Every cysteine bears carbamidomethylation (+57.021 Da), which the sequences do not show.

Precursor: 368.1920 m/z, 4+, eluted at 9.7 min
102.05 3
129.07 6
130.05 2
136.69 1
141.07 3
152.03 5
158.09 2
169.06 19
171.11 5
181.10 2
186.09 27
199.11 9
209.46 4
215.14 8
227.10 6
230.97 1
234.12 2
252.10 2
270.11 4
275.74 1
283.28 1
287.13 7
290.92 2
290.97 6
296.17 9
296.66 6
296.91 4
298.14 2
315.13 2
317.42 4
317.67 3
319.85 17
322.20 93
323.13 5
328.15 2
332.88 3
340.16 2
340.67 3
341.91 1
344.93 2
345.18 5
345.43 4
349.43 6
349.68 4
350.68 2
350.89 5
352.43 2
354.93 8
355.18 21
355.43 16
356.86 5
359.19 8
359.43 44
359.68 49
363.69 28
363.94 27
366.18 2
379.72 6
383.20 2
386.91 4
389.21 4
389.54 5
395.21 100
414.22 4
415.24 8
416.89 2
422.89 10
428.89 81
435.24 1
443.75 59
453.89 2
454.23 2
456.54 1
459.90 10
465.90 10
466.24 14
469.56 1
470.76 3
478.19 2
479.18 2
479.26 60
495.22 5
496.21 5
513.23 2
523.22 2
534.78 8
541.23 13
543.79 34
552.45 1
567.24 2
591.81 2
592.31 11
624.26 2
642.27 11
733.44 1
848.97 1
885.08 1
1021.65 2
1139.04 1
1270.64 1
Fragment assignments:
y5++ 322.20
y5+++ 215.14
y6++ +D 379.72
y7++ +A 415.24
y8++ +G 443.75
y8+++ 296.17
y9++ +A 479.26
y9+++ 319.85
y10++ +E 543.79
y11++ +P 592.31
y11+++ 395.21
y11++++ 296.66
y12+++ +T 428.89
b2 +GQ 186.09
b3 +T 287.13
b5 +PE 513.23
y8-NH3++ 435.24
y9-NH3++ 470.76
y10-H2O++ 534.78
b2-NH3 169.06
b3-NH3 270.11
b4-H2O 366.18
b5-H2O 495.22
b5-NH3 496.21
b6-NH3 567.24
b7-NH3 624.26
a2 158.09
p-H2O++++ 363.69
p-NH3++++ 363.94
internal-AG 129.07
internal-TP-CO 171.11
internal-TP-H2O 181.10
internal-TP 199.11
internal-PE 227.10
internal-PEA 298.14
internal-AGAD 315.13
internal-TPE 328.15
internal-PEAGAD 541.23
imm(E) 102.05
y11++++ iso1 296.91
Proposed sequence: GQTPEAGADKRSPR
Conf.: 99%
Also possible: -
PTMs: none | Chemical formula: C59H100N22O22 | Theoretical neutral mass: 1468.7383 Da | Precursor neutral mass: 1468.739 Da

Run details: Peptides were fragmented with HCD. Material: synthetic peptides.